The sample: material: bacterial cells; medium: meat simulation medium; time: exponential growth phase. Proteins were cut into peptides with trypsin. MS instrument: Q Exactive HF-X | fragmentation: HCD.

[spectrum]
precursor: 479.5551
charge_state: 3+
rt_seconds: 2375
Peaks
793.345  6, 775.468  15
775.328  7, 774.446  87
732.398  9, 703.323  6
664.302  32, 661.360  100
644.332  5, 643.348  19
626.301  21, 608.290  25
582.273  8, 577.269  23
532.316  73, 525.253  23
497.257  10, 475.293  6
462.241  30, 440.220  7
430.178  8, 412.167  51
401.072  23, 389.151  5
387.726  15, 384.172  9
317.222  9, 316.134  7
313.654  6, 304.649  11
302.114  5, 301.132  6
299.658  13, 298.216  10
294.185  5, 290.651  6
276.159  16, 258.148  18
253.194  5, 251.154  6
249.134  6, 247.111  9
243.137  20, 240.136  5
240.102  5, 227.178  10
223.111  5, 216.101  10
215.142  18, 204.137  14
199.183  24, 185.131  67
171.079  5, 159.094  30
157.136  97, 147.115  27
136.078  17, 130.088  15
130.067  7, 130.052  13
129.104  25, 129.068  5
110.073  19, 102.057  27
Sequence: EYHLTESDWEK (very strong)
Mods: none | Molecular formula: C64H89N15O23 | Calculated mass: 1435.6256 Da | Share of listed intensity explained: 33% | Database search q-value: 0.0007 | Organism: Carnobacterium maltaromaticum | Measured neutral mass: 1435.643 Da
Peaks accounted for: a1+ at 102.06 | imm H at 110.07 | y1-H2O+ at 129.10 | y1-NH3+ at 130.09 | imm Y at 136.08 | y1+ at 147.12 | imm W at 159.09 | y3-NH3++ at 223.11 | y2-H2O+ at 258.15 | y2+ at 276.16 | b5-H2O++ at 313.65 | internal SDW at 389.15 | b3-H2O+ at 412.17 | b3+ at 430.18 | y3+ at 462.24 | b4-H2O+ at 525.25 | y4+ at 577.27 | b5-H2O+ at 626.30 | y5+ at 664.30 | y6+ at 793.35
Probably co-isolated: ALIEGGTLGK, charge 2, m/z 479.79; its peaks: b2+ at 185.13 | y2+ at 204.14 | b3+ at 298.22 | y3+ at 317.22 | y5+ at 475.29 | y6+ at 532.32 | y7+ at 661.36 | y8+ at 774.45